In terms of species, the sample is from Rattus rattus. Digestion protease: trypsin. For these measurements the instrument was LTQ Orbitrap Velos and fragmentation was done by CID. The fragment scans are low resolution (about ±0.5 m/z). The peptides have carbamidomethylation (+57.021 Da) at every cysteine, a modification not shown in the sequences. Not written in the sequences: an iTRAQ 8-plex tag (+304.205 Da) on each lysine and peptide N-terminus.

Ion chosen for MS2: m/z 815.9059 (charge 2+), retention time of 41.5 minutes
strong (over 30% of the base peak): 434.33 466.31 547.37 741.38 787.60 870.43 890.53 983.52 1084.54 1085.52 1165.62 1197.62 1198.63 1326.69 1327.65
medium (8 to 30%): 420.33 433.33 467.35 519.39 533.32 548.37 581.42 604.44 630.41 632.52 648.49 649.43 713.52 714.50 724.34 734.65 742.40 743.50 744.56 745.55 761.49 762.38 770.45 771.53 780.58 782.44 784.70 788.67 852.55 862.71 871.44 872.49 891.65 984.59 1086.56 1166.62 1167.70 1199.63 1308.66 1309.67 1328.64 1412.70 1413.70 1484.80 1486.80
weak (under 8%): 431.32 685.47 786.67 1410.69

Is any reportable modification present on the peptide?
Modifications to report: none.

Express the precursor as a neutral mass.
Evaluating 2 × (m/z − 1.00728) gives 1629.797 Da.

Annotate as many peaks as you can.
- b1, 434.33
- y3, 466.31
- y3 iso1, 467.35
- a2, 519.39
- b2, 547.37
- b2 iso1, 548.37
- y4, 581.42
- b3-H2O, 630.41
- b3, 648.49
- b3 iso1, 649.43
- y5-NH3, 724.34
- y5, 741.38
- y5 iso1, 742.40
- b4-H2O, 743.50
- b4, 761.49
- b4 iso1, 762.38
- y6, 870.43
- y6 iso1, 871.44
- b5, 890.53
- b5 iso1, 891.65
- y7, 983.52
- y7 iso1, 984.59
- y8, 1084.54
- y8 iso1, 1085.52
- b7, 1165.62
- b7 iso1, 1166.62
- y9, 1197.62
- y9 iso1, 1198.63

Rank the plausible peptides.
ELTLECDYQR (firm, 99%)

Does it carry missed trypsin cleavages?
None.

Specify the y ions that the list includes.
y3, y4, y5, y6, y7, y8 and y9.